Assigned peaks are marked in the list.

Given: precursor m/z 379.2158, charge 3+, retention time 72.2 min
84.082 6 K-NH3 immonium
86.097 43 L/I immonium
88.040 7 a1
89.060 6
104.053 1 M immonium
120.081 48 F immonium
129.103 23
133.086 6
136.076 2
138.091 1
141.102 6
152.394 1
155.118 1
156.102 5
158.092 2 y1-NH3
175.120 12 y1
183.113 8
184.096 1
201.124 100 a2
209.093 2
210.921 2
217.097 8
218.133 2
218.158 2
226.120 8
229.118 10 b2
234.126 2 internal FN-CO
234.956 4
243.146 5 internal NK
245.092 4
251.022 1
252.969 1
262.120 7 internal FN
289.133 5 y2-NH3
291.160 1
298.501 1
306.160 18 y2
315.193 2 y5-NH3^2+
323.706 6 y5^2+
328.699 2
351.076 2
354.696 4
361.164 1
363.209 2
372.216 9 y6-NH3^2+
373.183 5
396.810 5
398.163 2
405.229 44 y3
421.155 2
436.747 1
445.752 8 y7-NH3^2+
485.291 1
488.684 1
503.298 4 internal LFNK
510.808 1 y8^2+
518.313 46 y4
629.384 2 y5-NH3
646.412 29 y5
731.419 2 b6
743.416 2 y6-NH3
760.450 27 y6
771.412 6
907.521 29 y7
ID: DLFNKLVMR [confident]
Elemental formula: C51H86N14O13S | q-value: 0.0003 | Order not shown by the fragments: none

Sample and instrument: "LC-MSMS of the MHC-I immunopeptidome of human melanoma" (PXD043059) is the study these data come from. The sample under study is from Homo sapiens. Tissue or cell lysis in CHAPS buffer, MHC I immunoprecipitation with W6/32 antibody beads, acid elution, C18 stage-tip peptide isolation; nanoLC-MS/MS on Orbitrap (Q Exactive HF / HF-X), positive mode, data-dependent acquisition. Experimental condition: extract: MHC class I immunoprecipitated peptides. There was no protease digestion in this experiment.